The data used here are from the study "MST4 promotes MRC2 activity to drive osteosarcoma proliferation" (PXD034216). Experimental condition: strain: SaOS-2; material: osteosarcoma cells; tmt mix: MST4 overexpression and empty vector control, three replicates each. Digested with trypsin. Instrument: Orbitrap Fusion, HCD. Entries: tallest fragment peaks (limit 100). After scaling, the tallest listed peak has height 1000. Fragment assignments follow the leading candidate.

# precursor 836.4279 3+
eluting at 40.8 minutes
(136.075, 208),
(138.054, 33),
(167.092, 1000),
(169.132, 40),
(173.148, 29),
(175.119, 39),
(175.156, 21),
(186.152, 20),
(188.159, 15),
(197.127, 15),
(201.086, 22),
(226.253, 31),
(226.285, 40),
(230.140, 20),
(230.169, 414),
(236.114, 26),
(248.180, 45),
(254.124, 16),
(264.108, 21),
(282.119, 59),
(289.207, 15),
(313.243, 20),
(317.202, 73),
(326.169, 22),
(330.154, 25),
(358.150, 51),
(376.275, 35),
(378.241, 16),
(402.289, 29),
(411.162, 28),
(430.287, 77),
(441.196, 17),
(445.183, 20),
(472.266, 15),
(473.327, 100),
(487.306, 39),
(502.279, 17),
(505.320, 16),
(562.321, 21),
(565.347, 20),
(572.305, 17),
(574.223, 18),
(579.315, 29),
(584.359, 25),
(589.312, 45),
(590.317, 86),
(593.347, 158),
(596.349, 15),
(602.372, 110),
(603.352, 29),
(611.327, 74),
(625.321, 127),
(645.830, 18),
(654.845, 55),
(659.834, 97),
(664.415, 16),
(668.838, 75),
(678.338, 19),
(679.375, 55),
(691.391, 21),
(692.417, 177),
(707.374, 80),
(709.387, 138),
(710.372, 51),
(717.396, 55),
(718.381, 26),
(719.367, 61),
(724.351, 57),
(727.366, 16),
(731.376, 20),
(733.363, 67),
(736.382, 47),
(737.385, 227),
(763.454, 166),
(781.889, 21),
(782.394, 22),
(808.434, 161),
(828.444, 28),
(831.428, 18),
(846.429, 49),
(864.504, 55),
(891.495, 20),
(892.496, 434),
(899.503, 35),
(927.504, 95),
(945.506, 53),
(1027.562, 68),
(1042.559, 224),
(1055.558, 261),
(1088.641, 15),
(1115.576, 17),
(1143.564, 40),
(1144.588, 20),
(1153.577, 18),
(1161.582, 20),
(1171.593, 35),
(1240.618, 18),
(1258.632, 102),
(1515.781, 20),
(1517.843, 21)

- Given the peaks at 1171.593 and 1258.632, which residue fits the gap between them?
  The two peaks differ by 87.039; this matches serine (S), residue mass 87.032.

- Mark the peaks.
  {"473.327": "y2", "602.372": "y3", "717.396": "y4", "846.429": "y5", "945.506": "y6", "1042.559": "y7", "1171.593": "y8", "1258.632": "y9", "317.202": "b1", "430.287": "b2", "593.347": "b3", "692.417": "b4", "763.454": "b5", "892.496": "b6", "1055.558": "b7", "625.321": "b8++", "668.838": "b9++", "733.363": "b10++", "781.889": "b11++", "831.428": "b12++", "584.359": "y3-H2O", "927.504": "y6-H2O", "1240.618": "y9-H2O", "659.834": "b9-H2O++", "724.351": "b10-H2O++", "289.207": "a1", "402.289": "a2", "565.347": "a3", "864.504": "a6", "1027.562": "a7", "169.132": "internal-PV-CO", "197.127": "internal-PV", "201.086": "internal-AE", "254.124": "internal-H[+57.0215]S-CO", "264.108": "internal-H[+57.0215]S-H2O", "282.119": "internal-H[+57.0215]S", "326.169": "internal-EPV", "330.154": "internal-YH[+57.0215]-CO", "358.150": "internal-YH[+57.0215]", "411.162": "internal-H[+57.0215]SE", "441.196": "internal-PVED", "445.183": "internal-YH[+57.0215]S", "487.306": "internal-EK[+229.1629]", "574.223": "internal-EYH[+57.0215]S", "731.376": "internal-EDEK[+229.1629]", "136.075": "immonium Y", "230.169": "cleaved tag", "782.394": "b11++ M+1"}

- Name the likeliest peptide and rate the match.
  - [+229.1629]-SLYVAEYH[+57.0215]SEPVEDEK[+229.1629]P	90%